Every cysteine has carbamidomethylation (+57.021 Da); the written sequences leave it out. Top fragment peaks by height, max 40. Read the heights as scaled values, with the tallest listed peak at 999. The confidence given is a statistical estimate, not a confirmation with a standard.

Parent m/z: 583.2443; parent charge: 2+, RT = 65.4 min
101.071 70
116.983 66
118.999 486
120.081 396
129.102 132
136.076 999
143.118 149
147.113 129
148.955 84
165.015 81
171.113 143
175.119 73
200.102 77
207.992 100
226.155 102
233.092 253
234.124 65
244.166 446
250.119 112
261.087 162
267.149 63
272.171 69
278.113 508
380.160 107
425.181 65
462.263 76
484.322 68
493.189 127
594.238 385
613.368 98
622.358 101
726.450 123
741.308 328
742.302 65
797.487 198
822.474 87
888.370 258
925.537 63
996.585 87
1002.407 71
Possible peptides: unidentified
Observed mass: 1164.474 Da

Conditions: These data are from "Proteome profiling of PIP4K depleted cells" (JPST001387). organism=Homo sapiens. Sample details: strain: U2OS; material: cells. The protease here was trypsin. The measurements were made on Q Exactive.